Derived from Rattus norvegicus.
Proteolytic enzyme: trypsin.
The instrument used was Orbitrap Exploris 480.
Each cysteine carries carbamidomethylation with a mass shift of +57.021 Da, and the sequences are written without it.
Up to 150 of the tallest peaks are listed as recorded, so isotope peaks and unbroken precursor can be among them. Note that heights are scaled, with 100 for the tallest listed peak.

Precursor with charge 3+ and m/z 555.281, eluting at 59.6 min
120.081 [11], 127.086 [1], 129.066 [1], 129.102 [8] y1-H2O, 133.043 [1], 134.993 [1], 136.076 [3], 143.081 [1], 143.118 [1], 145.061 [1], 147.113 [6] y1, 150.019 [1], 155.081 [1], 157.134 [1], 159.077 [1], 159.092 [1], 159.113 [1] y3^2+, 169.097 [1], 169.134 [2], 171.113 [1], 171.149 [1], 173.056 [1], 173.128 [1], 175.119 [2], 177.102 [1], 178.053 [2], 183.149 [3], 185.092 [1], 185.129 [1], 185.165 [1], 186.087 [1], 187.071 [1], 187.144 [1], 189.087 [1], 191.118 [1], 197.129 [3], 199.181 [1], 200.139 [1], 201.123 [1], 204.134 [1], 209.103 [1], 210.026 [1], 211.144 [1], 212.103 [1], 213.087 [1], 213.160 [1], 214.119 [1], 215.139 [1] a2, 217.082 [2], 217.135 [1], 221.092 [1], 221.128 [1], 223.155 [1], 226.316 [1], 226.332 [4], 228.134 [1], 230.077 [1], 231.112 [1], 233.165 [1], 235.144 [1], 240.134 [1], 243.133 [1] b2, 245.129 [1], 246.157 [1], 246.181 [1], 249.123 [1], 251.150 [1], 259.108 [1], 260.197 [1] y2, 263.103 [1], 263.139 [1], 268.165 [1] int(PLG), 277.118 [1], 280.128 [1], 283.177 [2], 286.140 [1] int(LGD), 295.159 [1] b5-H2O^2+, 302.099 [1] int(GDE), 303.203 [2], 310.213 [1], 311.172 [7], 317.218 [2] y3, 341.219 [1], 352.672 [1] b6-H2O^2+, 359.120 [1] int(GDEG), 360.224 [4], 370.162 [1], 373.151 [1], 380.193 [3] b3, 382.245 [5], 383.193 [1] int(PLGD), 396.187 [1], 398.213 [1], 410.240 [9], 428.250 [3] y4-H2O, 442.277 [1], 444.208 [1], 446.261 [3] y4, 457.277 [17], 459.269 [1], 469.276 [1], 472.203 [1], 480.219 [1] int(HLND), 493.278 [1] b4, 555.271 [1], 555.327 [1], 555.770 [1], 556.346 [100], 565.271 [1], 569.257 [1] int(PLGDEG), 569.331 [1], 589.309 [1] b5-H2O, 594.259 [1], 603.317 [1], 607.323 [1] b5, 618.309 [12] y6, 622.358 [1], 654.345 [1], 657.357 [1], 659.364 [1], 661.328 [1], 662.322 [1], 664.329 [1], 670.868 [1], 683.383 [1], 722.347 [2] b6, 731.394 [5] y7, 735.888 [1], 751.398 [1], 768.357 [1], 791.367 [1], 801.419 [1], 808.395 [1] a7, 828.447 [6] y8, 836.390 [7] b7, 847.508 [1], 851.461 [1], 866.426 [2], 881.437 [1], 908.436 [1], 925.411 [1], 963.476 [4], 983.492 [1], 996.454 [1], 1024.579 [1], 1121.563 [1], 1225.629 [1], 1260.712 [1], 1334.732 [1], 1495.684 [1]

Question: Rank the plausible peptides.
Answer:
1. ELHLNDNPLGDEGLK [near certain]

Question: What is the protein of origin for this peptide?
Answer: Ribonuclease inhibitor (Rnh1, P29315), residues 112 to 126.

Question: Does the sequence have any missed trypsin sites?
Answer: The peptide contains none.

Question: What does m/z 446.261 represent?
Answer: The peak at m/z 446.261 is the ion y4, which here means the last 4 residues (EGLK), charge 1+.